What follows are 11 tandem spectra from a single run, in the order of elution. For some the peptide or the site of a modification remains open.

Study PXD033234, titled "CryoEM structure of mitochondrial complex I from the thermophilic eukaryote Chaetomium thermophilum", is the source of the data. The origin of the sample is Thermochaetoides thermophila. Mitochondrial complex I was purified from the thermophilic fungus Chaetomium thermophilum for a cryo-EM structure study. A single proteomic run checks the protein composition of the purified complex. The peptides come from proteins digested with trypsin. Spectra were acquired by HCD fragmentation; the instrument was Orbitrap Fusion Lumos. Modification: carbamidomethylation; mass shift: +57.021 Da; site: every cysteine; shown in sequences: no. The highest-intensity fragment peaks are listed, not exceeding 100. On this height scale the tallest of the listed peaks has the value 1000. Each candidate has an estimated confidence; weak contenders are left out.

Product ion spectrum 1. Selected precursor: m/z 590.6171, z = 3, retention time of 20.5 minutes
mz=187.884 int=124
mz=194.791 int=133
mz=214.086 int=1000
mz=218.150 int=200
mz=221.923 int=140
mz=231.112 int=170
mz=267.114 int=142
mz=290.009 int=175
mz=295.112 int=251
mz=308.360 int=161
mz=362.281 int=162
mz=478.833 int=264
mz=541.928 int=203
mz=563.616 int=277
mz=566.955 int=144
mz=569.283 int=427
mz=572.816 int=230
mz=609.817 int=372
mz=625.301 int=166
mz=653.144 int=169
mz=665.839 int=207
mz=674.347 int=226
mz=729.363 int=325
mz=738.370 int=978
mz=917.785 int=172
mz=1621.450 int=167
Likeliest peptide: FM[Oxidation]EQAEAEQKKSEAK [uncertain, 60%]
Identified fragments: y2 218.150; b2-CH4SO 231.112; a2 267.114; b2 295.112; p-CH4SO+++ 569.283; y11++ 609.817; y13-H2O++ 729.363; y13++ 738.370

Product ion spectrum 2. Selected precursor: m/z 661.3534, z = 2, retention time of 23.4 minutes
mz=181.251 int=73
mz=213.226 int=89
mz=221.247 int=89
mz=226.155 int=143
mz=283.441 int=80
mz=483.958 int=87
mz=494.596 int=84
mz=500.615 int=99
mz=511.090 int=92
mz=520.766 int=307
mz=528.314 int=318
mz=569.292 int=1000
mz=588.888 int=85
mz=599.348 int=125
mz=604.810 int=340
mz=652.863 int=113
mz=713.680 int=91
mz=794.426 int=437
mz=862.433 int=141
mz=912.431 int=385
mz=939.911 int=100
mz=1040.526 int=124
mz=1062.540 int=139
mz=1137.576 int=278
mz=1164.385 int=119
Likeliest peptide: IAPKGSYTVEEK [probable, 90%]
Mods: none
Calculated monoisotopic mass: 1320.6925 Da
Precursor mass error: -0.2 ppm
Protein: V-type proton ATPase catalytic subunit A (CTHT_0027860, G0S792)
Identified fragments: int. PK 226.155; y9++ 520.766; y10++ 569.292; y11++ 604.810; y8 912.431; y9 1040.526; y10 1137.576

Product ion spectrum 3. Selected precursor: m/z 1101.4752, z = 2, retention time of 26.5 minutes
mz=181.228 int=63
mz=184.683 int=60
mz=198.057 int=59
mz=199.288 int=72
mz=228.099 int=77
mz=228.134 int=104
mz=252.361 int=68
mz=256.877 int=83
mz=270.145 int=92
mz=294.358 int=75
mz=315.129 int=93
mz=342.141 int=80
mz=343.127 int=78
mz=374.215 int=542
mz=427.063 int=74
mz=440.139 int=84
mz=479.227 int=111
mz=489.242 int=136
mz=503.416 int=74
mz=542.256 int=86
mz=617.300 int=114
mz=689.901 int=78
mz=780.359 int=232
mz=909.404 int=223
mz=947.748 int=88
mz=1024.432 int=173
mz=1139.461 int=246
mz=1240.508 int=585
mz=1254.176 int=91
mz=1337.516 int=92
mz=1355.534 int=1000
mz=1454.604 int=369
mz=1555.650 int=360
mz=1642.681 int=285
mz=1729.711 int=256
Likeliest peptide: INSGTSSTVDTDDEYQDGAAR [secure, 99%]
Mods: none
Calculated monoisotopic mass: 2200.9356 Da
Precursor mass error: +0.1 ppm
Protein: Major facilitator superfamily (MFS) profile domain-containing protein (CTHT_0053030, G0SDU5)
Identified fragments: b2 228.134; int. DGAA 315.129; y4 374.215; y5 489.242; b6-H2O 542.256; y6 617.300; y7 780.359; y8 909.404; y9 1024.432; y10 1139.461; y11 1240.508; y12-H2O 1337.516; y12 1355.534; y13 1454.604; y14 1555.650; y15 1642.681; y16 1729.711

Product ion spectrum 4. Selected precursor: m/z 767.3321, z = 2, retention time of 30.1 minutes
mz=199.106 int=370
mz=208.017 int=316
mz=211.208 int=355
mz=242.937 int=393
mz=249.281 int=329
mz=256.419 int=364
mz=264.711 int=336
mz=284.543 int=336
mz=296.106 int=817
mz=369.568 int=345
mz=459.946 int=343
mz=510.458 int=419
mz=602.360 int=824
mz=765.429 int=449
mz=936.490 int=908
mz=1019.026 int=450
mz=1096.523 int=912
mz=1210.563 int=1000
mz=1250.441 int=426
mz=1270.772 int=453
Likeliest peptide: CYNCGNYAASVVR [probable, 90%]
Mods: only the fixed ones
Calculated monoisotopic mass: 1532.6500 Da
Precursor mass error: -0.3 ppm
Protein: Rhodopsin family protein (CTHT_0058970, G0SD00)
Identified fragments: a2 296.106; y6 602.360; y7 765.429; y9 936.490; y10 1096.523; y11 1210.563

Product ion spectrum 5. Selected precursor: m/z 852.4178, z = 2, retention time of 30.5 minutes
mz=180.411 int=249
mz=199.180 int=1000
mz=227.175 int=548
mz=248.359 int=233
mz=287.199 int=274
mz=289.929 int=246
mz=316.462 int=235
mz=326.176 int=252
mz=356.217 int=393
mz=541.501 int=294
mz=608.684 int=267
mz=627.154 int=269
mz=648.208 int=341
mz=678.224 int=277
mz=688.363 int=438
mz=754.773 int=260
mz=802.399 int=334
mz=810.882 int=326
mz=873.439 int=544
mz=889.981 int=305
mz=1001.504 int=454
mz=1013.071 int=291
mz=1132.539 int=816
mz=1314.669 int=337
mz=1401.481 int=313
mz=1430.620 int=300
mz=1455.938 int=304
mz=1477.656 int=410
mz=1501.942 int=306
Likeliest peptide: IIESEMQANAAADAAAK [probable, 90%]
Mods: none
Calculated monoisotopic mass: 1702.8196 Da
Precursor mass error: +0.8 ppm
Protein: Translation initiation factor IF-2, mitochondrial (CTHT_0017450, G0S2J5)
Identified fragments: a2 199.180; b2 227.175; b3 356.217; y8 688.363; y9 802.399; y10 873.439; y11 1001.504; y12 1132.539; y15 1477.656

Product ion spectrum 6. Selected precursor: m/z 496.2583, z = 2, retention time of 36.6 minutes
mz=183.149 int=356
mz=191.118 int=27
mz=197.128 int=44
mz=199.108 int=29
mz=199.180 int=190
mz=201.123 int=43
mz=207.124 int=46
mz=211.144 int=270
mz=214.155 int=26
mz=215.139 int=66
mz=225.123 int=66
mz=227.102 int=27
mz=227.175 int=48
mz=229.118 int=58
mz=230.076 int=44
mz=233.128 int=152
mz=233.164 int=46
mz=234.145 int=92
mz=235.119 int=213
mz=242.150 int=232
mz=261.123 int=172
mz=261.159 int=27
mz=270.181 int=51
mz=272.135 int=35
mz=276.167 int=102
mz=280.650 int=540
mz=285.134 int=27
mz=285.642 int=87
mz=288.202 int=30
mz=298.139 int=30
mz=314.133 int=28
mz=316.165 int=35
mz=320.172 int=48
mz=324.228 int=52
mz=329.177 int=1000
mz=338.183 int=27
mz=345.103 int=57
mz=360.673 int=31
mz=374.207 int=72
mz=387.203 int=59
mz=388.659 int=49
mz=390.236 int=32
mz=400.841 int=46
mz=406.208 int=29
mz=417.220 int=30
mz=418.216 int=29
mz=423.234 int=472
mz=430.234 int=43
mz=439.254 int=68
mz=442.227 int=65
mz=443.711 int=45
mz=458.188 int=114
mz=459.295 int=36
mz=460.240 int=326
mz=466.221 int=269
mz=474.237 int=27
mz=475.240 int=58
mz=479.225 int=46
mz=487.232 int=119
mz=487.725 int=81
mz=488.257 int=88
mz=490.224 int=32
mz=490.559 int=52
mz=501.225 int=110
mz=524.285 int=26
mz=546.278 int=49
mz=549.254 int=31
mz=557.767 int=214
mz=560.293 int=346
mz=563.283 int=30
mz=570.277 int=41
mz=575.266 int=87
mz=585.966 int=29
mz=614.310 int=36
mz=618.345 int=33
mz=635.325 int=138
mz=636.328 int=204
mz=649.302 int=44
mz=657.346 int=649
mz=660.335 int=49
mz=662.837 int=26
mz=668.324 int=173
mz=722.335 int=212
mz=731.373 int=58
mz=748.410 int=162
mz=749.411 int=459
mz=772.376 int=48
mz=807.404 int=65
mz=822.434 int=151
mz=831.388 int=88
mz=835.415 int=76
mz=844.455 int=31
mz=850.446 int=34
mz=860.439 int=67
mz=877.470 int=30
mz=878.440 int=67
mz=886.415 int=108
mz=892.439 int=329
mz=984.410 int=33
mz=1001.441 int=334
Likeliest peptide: VGLFDPESK [probable, 90%]
Mods: none
Calculated monoisotopic mass: 990.5022 Da
Precursor mass error: -0.2 ppm
Protein: very-long-chain enoyl-CoA reductase (CTHT_0001860, G0RZ65)
Identified fragments: y2 234.145; b3 270.181; y7++ 418.216; y4-H2O 442.227; y4 460.240; y5 575.266; y6 722.335; y7 835.415; y8 892.439
Likely interfering peptide: LQLFANAGR [z=2] - b2 242.150; y4 417.220; y5 488.257; y6 635.325; y7 748.410

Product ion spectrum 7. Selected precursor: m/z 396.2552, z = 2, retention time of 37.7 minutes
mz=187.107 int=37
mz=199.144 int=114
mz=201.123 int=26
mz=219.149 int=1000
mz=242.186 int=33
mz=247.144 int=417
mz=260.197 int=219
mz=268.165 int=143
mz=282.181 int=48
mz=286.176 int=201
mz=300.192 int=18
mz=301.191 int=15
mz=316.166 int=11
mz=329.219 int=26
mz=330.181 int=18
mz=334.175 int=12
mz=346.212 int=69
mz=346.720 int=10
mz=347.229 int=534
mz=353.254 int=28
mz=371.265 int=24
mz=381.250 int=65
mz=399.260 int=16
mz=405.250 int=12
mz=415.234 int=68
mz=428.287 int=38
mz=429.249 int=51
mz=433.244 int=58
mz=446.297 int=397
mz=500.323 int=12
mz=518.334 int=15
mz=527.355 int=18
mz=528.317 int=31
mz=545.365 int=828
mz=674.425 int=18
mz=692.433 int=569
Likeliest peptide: VFVVSLK [secure, 99%]
Mods: none
Calculated monoisotopic mass: 790.4953 Da
Precursor mass error: +0.7 ppm
Protein: ER membrane protein complex subunit 1 (CTHT_0014680, G0S1S9)
Identified fragments: int. VS 187.107; int. VV 199.144; int. SL 201.123; a2 219.149; y2-H2O 242.186; b2 247.144; y2 260.197; int. VVS-H2O 268.165; int. VSL-H2O 282.181; int. VVS 286.176; int. VSL 300.192; y3-H2O 329.219; b3 346.212; y6++ 346.720; y3 347.229; int. VVSL 399.260; y4-H2O 428.287; int. FVVS 433.244; y4 446.297; y5-H2O 527.355; y5 545.365; y6-H2O 674.425; y6 692.433

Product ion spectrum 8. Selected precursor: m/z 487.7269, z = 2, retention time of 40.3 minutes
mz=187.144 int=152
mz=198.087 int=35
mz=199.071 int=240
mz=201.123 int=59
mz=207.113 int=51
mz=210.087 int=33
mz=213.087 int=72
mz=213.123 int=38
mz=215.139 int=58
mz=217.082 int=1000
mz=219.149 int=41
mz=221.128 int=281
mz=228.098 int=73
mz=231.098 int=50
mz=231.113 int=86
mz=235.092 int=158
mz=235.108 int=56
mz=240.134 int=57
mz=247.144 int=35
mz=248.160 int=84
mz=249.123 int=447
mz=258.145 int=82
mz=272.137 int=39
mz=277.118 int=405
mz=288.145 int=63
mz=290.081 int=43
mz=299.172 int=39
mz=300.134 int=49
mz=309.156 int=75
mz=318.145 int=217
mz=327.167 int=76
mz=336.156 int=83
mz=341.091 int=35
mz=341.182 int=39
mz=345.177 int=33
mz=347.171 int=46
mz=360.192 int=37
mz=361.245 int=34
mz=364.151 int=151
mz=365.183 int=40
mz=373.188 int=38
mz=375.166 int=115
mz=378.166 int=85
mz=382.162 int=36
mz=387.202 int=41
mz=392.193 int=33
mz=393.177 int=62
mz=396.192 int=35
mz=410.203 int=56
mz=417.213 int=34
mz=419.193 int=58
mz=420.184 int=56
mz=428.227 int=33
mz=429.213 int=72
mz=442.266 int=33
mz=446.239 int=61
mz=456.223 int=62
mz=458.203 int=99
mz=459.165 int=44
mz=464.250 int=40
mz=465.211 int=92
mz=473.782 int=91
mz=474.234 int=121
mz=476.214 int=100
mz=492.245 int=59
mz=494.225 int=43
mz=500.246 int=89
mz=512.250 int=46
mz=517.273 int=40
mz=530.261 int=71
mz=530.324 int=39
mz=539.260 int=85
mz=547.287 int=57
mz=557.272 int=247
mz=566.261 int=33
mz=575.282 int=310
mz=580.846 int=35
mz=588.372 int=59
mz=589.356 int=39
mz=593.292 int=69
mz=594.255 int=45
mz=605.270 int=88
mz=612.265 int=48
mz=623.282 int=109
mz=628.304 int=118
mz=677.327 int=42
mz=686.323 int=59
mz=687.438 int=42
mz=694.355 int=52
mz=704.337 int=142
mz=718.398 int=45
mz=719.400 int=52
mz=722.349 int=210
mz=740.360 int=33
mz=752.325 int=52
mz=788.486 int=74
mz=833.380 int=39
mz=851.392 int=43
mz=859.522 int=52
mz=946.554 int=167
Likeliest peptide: VGTSFTFES [secure, 99%]
Mods: none
Calculated monoisotopic mass: 973.4393 Da
Precursor mass error: -0.0 ppm
Protein: Mitochondrial outer membrane protein porin (CTHT_0063120, G0SEB1)
Identified fragments: y2-H2O 217.082; y2 235.092; b3-H2O 240.134; b3 258.145; int. TSF-H2O 318.145; b4-H2O 327.167; int. TSF 336.156; b4 345.177; y3-H2O 364.151; int. TFE 378.166; y3 382.162; int. GTSF 393.177; int. FTF 396.192; a5 464.250; b5-H2O 474.234; b5 492.245; b6-H2O 575.282; b6 593.292; y5-H2O 612.265; b7-H2O 722.349; b7 740.360; b8-H2O 851.392
Likely interfering peptide: GLETISATVKELAK [z=3] - y5 588.372; y6 687.438; y7 788.486; y8 859.522; y9 946.554

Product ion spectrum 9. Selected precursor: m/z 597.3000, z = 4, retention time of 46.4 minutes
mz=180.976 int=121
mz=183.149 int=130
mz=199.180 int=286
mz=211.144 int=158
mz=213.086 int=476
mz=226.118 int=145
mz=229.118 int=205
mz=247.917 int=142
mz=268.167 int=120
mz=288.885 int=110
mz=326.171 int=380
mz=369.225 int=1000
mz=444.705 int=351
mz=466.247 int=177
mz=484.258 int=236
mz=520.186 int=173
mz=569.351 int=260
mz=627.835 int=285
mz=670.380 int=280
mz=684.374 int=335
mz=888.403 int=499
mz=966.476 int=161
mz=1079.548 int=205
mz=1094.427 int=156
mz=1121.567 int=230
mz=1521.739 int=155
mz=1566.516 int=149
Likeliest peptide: KRGEGQWEILGIMPCFDPPR [probable, 90%]
Mods: only the fixed ones
Calculated monoisotopic mass: 2385.1722 Da
Precursor mass error: -0.5 ppm
Protein: Plasma membrane ATPase (CTHT_0008510, G0S027)
Identified fragments: int. DP 213.086; y3 369.225; y7++ 444.705; int. PCFD 520.186; b11++ 627.835; b12++ 684.374; y7 888.403

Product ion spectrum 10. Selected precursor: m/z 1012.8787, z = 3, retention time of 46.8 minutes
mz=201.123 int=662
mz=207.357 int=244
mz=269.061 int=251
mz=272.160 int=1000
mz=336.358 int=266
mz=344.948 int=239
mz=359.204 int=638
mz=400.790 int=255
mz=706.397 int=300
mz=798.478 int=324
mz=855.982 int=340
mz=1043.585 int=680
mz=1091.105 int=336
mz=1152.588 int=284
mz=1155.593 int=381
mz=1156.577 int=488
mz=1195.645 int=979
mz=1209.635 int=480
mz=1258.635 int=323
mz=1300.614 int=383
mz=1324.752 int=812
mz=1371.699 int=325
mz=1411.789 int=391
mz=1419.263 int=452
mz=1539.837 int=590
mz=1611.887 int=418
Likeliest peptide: SIALDDLEATQGLVAGASPLAGSTPTLKPSR [probable, 90%]
Mods: none
Calculated monoisotopic mass: 3035.6139 Da
Precursor mass error: +0.1 ppm
Protein: Uncharacterized protein (CTHT_0074490, G0SI49)
Identified fragments: b2 201.123; b3 272.160; y3 359.204; y14++ 706.397; y7 798.478; y10 1043.585; y13 1324.752; y14 1411.789; y16 1539.837

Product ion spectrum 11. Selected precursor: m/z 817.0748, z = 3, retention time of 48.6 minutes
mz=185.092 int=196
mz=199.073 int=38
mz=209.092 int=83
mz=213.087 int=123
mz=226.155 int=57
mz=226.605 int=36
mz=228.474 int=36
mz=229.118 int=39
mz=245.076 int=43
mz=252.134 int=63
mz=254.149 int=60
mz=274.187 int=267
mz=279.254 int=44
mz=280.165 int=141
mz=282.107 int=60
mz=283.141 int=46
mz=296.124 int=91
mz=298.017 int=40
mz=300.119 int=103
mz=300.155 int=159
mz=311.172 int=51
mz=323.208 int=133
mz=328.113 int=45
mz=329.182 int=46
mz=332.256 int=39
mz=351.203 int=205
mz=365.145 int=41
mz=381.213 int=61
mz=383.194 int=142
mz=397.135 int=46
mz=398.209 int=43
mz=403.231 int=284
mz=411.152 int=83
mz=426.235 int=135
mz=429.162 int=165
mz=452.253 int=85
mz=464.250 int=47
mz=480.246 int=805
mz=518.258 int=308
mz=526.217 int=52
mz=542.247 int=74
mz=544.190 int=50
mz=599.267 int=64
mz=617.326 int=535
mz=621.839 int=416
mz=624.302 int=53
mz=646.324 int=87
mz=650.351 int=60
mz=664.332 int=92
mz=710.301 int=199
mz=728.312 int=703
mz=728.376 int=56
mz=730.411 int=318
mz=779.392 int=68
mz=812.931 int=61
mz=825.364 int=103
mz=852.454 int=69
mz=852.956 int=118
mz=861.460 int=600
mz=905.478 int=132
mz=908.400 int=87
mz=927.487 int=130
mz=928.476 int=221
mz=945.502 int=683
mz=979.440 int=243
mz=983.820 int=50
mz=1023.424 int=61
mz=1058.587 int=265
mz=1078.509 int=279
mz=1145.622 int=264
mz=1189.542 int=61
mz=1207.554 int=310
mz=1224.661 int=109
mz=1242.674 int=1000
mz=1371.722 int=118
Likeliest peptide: LADPDSEPPGVEPSLQSLVDEVR [secure, 99%]
Mods: none
Calculated monoisotopic mass: 2448.2020 Da
Precursor mass error: +0.2 ppm
Protein: Putative exocyst complex component sec10 protein (CTHT_0059750, G0SEU6)
Identified fragments: int. PS 185.092; int. DP 213.087; int. VE 229.118; int. DE 245.076; int. PPG 252.134; int. PGV 254.149; y2 274.187; int. PDS-H2O 282.107; int. PDS 300.119; b3 300.155; int. SLQ-H2O 311.172; int. DPD 328.113; int. SLQ 329.182; int. PPGV 351.203; int. PGVE 383.194; y3 403.231; int. PSLQ 426.235; int. PDSE 429.162; y8-H2O++ 464.250; int. PPGVE 480.246; y4 518.258; int. PDSEP 526.217; b6 599.267; y5 617.326; y11++ 621.839; b7-H2O 710.301; b7 728.312; y6 730.411; y15++ 812.931; b8 825.364; y16-H2O++ 852.454; y16-H2O++ isotope 852.956; y16++ 861.460; y8-H2O 927.487; y8-NH3 928.476; y8 945.502; b10 979.440; y9 1058.587; b11 1078.509; y10 1145.622; b12-H2O 1189.542; b12 1207.554; y11-H2O 1224.661; y11 1242.674; y12 1371.722